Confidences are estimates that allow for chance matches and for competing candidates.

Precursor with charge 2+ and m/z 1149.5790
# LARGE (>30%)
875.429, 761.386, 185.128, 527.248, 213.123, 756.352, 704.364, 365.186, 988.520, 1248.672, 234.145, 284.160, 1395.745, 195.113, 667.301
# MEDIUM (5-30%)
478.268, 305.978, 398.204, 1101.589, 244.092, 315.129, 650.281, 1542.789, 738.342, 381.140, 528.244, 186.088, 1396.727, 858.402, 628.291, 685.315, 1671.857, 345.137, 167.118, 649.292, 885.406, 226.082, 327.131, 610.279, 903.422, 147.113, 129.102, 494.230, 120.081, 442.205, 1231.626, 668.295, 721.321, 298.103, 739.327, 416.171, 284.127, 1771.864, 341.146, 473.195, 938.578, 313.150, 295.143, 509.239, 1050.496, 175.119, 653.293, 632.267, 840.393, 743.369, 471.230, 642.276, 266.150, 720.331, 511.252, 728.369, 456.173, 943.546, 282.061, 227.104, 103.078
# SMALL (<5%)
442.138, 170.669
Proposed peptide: [+42.0106]-AVANETGAFFFLINGPEIMSK
ID confidence: 0.80
Neutral mass: 2297.143 Da
Explained peaks: 120.081 immonium F, 129.102 y1-H2O, 147.113 y1, 185.128 a2, 186.088 int AN, 195.113 b2-H2O, 213.123 b2, 226.082 int NE-H2O, 227.104 int PE, 234.145 y2, 244.092 int NE, 266.150 b3-H2O, 284.160 b3, 295.143 int FF, 315.129 int ANE, 365.186 y3, 398.204 b4, 471.230 int PEIM, 478.268 y4, 509.239 b5-H2O, 527.248 b5, 610.279 b6-H2O, 628.291 b6, 667.301 b7-H2O, 668.295 b7-NH3, 685.315 b7, 704.364 y6, 738.342 b8-H2O, 739.327 b8-NH3, 743.369 y7-H2O, 756.352 b8, 761.386 y7, 858.402 y8-NH3, 875.429 y8, 885.406 b9-H2O, 903.422 b9, 988.520 y9, 1050.496 b10, 1101.589 y10, 1231.626 y11-NH3, 1248.672 y11, 1395.745 y12, 1542.789 y13

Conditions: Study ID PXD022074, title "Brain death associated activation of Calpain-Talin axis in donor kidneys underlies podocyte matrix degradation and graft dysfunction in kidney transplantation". The sample comes from Homo sapiens. Experimental condition: run type: fraction series; material: kidney cortex biopsy, pooled; fraction: gel slice 08. Protease used: trypsin. Spectrometer: Q Exactive HF.